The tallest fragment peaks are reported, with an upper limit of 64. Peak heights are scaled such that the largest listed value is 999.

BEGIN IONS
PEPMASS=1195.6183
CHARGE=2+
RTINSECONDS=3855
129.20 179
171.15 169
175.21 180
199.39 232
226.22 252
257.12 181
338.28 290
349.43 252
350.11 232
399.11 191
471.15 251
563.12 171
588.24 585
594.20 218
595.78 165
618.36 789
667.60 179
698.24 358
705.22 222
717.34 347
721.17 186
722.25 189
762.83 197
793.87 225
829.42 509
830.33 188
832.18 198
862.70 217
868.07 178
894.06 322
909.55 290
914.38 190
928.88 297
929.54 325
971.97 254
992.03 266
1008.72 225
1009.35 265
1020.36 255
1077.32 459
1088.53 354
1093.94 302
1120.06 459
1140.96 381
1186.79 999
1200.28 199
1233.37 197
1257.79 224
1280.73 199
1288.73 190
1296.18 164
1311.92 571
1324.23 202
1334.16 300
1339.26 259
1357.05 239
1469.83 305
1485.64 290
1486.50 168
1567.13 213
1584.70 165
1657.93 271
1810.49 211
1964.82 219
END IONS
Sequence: KQVFDSTVDNSQLVLQIDNAR
P(correct): 0.99
Could also be: none in contention
Elemental formula: C102H168N30O36 | Theoretical neutral mass: 2389.2238 Da | Precursor mass error: -0.7 ppm | Share of listed intensity explained: 31% | Backbone bonds with an ion: 9 of 20 | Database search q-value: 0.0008 | Neutral mass: 2389.222 Da | Order taken from the database: K1-Q2, V3-D5, N10-V14, L15-Q16, I17-A20
Peak labels:
ion	m/z
y(1)	175.21
b(2)	257.12
b(3)-H2O	338.28
y(5)	588.24
b(5)	618.36
y(6)-H2O	698.24
b(6)	705.22
y(7)	829.42
y(7) M+1	830.33
b(9)	1020.36
parent-H2O++	1186.79
y(13)	1485.64
y(13) M+1	1486.50
y(14)	1584.70
b(15)-NH3	1657.93

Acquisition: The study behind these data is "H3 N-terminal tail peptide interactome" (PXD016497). The biological material was derived from Xenopus laevis. Sample details: material: egg extract; extract: biotinylated H3.3 N-terminal tail peptide pull-down, streptavidin beads. Proteins were proteolysed with trypsin. Instrument: Orbitrap Fusion; fragmentation: HCD. Fragment tolerance: 0.5 m/z.